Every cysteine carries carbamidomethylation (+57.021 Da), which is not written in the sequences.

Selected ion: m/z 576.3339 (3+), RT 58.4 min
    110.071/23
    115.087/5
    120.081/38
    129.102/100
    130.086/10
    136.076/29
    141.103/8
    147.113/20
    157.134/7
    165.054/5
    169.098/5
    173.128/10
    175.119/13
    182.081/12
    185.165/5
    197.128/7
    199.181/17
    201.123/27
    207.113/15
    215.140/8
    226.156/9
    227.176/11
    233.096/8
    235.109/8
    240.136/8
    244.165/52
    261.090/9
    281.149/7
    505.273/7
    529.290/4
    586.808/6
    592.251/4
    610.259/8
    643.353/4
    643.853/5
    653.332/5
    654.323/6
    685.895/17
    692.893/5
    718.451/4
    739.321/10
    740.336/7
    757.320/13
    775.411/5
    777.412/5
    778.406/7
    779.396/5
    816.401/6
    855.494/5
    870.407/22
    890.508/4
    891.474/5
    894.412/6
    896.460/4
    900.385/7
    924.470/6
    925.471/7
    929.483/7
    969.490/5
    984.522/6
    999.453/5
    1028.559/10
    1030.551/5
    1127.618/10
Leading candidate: DIKPAALYHYLVVPK
Probability correct: 0.99
Next best: -
PTMs: none
Share of listed intensity explained: 46%
Backbone bonds with an ion: 8 of 14
From protein: Adenosine 5'-monophosphoramidase HINT3 (Hint3, Q9CPS6)
Protein positions: 59-73
Order taken from the database: D1-K3, P4-Y8
Peaks accounted for: y1-18 (129.102), y2 (244.165), imm(Y) (136.076), a2 (201.123), imm(H) (110.071), y1 (147.113), y12(2+) (685.895), y1-17 (130.086), y2-18 (226.156), int PAA (240.136), b9(2+) (505.273), b10(2+) (586.808), b12(2+) (692.893), b11(2+) iso1 (643.853), y7 (855.494), b11(2+) (643.353), y6 (718.451)

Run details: Species listed for the study: Homo sapiens and Mus musculus. Enzyme: trypsin. Fragmentation was carried out by HCD.